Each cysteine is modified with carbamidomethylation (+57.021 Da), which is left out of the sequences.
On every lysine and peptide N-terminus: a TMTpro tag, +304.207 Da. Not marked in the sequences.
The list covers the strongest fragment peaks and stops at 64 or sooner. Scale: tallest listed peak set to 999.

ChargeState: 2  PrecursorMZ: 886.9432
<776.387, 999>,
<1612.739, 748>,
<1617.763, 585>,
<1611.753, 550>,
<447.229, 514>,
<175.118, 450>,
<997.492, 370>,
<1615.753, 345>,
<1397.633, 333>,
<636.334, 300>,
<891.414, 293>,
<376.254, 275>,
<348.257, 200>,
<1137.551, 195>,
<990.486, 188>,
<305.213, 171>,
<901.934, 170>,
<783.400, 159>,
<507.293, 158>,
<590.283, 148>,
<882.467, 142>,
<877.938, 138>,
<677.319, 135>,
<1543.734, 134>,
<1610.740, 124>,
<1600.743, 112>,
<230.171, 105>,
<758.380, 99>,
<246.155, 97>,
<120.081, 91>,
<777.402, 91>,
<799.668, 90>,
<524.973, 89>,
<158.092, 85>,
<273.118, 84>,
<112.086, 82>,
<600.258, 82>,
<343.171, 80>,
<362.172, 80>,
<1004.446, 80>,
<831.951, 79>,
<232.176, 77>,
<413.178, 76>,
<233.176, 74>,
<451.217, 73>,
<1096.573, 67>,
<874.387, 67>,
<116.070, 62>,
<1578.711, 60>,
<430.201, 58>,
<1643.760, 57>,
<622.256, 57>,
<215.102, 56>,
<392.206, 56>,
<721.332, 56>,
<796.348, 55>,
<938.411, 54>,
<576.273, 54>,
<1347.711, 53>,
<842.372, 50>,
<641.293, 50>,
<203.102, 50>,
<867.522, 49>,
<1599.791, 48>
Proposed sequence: AMEFVDVTESNAR
How sure: very high
Alternative assignments: nothing close
PTMs: only the fixed ones
Share of listed intensity explained: 57%
Backbone bonds with an ion: 11 of 12
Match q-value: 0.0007
Observed mass: 1771.872 Da
Order taken from the database: S10-N11
Peak annotations:
Imm-R-NH3: 112.086
Imm-F: 120.081
y1-NH3: 158.092
y1: 175.118
internal VD: 215.102
y2: 246.155
internal SNA: 273.118
intact tag: 305.213
y3-NH3: 343.171
a1: 348.257
internal FVD: 362.172
b1: 376.254
y4-NH3: 430.201
y4: 447.229
b2: 507.293
y5: 576.273
b3: 636.334
y6: 677.319
y7-H2O: 758.380
y7: 776.387
b4: 783.400
y8-NH3: 874.387
prec-H2O^2+: 877.938
b5: 882.467
y8: 891.414
y9: 990.486
b6: 997.492
b7: 1096.573
y10: 1137.551
y12: 1397.633

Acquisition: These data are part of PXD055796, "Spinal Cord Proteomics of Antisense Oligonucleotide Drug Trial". The specimen is from Homo sapiens. Sample conditions: run type: fraction series; material: spinal cord tissue; extract: high-pH reversed-phase peptide fraction; fraction: 56. Enzyme used for proteolysis: trypsin. Which instrument and fragmentation? Orbitrap Astral and HCD.